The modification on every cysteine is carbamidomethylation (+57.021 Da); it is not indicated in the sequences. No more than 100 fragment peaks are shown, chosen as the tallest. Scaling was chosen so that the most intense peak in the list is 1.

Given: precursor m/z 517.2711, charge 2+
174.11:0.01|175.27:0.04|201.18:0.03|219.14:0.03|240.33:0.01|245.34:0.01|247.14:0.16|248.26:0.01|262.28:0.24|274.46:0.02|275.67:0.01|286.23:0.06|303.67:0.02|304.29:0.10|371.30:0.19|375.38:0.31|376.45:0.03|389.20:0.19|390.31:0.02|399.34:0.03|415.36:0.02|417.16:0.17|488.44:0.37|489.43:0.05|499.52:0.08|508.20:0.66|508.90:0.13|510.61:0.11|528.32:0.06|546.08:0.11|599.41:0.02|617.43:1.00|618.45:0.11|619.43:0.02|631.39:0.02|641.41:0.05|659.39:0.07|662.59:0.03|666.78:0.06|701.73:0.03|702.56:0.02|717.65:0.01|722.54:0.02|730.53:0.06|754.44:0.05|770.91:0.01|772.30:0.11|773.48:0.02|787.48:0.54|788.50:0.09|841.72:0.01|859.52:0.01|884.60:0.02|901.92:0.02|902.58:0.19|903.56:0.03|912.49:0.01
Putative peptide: MDGLELLSR
Match probability: 0.99
Could also be: nothing close
Elemental formula: C43H76N12O15S
Theoretical neutral mass: 1032.5274 Da
Precursor error: +0.3 ppm
Matched intensity: 84%
Backbone bonds with an ion: 8 of 8
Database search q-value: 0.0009
Precursor neutral mass: 1032.528 Da
Stretches of unproven order: none
Peak annotations: 175.27 y1 | 219.14 a2 | 247.14 b2 | 262.28 y2 | 286.23 b3-H2O | 304.29 b3 | 375.38 y3 | 376.45 y3 isotope | 389.20 a4 | 399.34 b4-H2O | 417.16 b4 | 488.44 y4 | 489.43 y4 isotope | 508.20 precursor-H2O^2+ | 528.32 b5-H2O | 546.08 b5 | 617.43 y5 | 618.45 y5 isotope | 631.39 a6 | 641.41 b6-H2O | 659.39 b6 | 730.53 y6 | 754.44 b7-H2O | 772.30 b7 | 773.48 b7 isotope | 787.48 y7 | 788.50 y7 isotope | 859.52 b8 | 902.58 y8 | 903.56 y8 isotope

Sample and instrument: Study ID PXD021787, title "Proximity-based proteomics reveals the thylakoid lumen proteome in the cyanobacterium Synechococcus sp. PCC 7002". Species listed for the study: Synechococcus sp. and Picosynechococcus sp. PCC 7002. APEX2 proximity labelling was used to map the thylakoid lumen proteome of the cyanobacterium Synechococcus sp. PCC 7002. Biotinylated proteins from cells expressing lumen-targeted PsbU-APEX2 were compared with those from cells expressing cytoplasmic GFP-APEX2 (two independent samples each) by label-free proteomics. Recorded for this sample: strain: PCC 7002; material: cells; medium: A+ medium, 37 °C, continuous light; treatment: biotin-phenol 2.5 mM 30 min then H2O2 10 mM 1 min (APEX2 labelling); extract: streptavidin enrichment of biotinylated proteins, on-bead trypsin digest. Cleavage enzyme: trypsin. Instrument of acquisition: Q Exactive HF-X. Expect fragment mass errors of up to 0.5 m/z.